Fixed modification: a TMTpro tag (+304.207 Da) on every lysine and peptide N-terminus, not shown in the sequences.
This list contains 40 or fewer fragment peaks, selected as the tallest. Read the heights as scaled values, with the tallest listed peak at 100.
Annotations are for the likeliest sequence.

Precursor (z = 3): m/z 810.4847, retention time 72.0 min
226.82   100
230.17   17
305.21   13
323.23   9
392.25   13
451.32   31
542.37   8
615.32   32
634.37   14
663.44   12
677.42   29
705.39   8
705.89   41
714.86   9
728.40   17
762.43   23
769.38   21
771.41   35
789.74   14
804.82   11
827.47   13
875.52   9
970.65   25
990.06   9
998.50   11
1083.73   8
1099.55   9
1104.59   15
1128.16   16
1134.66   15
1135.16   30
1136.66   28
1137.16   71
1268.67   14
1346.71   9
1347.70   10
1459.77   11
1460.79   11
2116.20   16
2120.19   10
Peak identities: 451.32 is y1 +K | 970.65 is y3 +SK | 1083.73 is y4 +I | 542.37 is y4++ | 663.44 is y6++ +LE | 392.25 is b1 +S | 634.37 is b3 +LE | 762.43 is b4 +Q | 875.52 is b5 +L | 1104.59 is b7 +ND | 1346.71 is b9 +LE | 990.06 is b12++ +ISK | 804.82 is prec-NH3+++ | 305.21 is whole tag | 1347.70 is b9 iso1
Candidate sequences:
1. SLEQLNDLEISKK - 99%
Modified residues: only the fixed ones
Explained intensity: 26%
Cleavages seen: 8 of 12
Taxon: Bdellovibrio bacteriovorus
Order not fixed by the main ion series: L2-E3, N6-D7, L8-E9, S11-K12

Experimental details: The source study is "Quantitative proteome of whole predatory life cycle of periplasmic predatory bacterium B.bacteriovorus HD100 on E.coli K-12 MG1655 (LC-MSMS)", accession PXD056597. The biological source of the sample is Bdellovibrio bacteriovorus HD100. Conditions of this sample: strain: HD100 and K-12 MG1655; material: cell pellet; genotype: wild type; medium: Ca/HEPES buffer. Proteins were cut into peptides with trypsin. The instrument used was Orbitrap Fusion Lumos.